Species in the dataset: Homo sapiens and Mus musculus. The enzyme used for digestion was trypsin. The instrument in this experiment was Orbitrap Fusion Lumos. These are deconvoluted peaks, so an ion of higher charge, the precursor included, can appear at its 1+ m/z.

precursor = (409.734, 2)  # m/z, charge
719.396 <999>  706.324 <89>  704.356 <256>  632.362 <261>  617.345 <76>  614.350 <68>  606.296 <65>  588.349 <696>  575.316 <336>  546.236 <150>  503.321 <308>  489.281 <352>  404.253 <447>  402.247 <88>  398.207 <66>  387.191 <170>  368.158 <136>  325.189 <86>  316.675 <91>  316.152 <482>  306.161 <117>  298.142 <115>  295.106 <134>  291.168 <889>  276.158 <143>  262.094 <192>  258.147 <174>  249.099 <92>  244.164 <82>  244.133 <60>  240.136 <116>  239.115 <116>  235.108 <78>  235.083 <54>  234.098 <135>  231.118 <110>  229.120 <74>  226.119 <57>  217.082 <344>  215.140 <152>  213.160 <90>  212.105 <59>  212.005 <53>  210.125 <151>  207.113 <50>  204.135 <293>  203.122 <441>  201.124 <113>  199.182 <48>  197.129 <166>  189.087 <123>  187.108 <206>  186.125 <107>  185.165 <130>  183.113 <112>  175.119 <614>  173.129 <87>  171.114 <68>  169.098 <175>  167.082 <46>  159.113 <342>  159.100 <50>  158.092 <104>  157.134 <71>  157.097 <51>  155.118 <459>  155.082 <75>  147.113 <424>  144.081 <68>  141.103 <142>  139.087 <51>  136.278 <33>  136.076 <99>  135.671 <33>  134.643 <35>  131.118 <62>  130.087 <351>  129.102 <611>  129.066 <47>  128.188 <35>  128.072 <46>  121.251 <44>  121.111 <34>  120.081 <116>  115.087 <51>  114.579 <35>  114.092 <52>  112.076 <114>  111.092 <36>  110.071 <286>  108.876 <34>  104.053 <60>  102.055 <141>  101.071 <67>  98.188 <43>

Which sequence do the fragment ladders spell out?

The precursor at m/z 409.734 with charge 2+ has a neutral mass of 817.453 Da.

The y ladder begins at 19.018 (water plus a proton) and is read from the C-terminus:
y1 147.113: +128.095 = K
y2 204.135: +57.022 = G
y3 291.168: +87.033 = S
y4 404.253: +113.085 = L/I
y5 503.321: +99.068 = V
y6 632.362: +129.041 = E
y7 719.396: +87.034 = S
Spacing between the final y ion and MH+: 99.06 = V

b series read N-terminus first; origin at a proton (1.007):
b2 187.108: +186.101 = a gap, perhaps S + V
b3 316.152: +129.044 = E

The peptide matched here is VSEVLSGK; its mass is calculated as 817.455 Da. The mass differences alone cannot distinguish L from I.

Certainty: secure
Peaks accounted for: 102.055: immonium E; 129.102: y_1-18; 130.087: y_1-17; 147.113: y_1; 159.113: a_2; 169.098: b_2-18; 186.125: y_2-18; 187.108: b_2; 204.135: y_2; 240.136: internal LSG-18; 258.147: internal LSG; 291.168: y_3; 298.142: b_3-18; 316.152: b_3; 404.253: y_4; 503.321: y_5; 614.350: y_6-18; 632.362: y_6; 719.396: y_7